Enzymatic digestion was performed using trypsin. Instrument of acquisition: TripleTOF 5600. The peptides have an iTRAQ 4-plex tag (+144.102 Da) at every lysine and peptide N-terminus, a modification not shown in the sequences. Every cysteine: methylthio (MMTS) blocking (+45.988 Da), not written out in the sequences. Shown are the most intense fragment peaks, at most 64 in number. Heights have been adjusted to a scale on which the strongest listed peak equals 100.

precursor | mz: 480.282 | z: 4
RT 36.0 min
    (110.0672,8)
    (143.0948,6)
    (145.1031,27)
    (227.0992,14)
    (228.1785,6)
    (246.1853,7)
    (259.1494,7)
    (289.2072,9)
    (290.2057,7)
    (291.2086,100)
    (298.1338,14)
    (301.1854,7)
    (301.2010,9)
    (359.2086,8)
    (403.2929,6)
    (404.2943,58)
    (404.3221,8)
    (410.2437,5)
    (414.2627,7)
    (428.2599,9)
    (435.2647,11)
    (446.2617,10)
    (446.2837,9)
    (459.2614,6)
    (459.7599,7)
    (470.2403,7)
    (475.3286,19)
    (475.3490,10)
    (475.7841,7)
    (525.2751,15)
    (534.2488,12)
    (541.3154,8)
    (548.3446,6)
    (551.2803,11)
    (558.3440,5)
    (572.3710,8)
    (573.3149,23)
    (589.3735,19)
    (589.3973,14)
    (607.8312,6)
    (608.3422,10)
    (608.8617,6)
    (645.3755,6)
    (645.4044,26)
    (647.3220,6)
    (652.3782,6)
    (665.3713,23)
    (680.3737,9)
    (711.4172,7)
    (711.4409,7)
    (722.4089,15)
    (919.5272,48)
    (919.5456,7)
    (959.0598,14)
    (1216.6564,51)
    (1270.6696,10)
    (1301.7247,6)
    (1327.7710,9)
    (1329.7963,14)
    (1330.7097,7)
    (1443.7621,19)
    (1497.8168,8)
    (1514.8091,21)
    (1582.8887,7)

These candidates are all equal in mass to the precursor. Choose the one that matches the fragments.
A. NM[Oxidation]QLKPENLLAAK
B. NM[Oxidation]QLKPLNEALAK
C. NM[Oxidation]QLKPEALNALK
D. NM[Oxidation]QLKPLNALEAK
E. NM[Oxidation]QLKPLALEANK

C, namely NM[Oxidation]QLKPEALNALK. Matched b and y ions by option: 5 for A, 7 for B, 13 for C, 4 for D and 4 for E.

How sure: confident, 99%
Peak assignments: 259.1494 = b1, 291.2086 = y1, 404.2943 = y2, 470.2403 = b3-CH4SO, 475.3286 = y3, 475.7841 = precursor-H2O++++, 534.2488 = b3, 573.3149 = b7++, 589.3735 = y4, 647.3220 = b4, 665.3713 = b9++, 722.4089 = b10++, 919.5272 = b5, 1216.6564 = b8, 1443.7621 = b10, 1497.8168 = b11-NH3, 1514.8091 = b11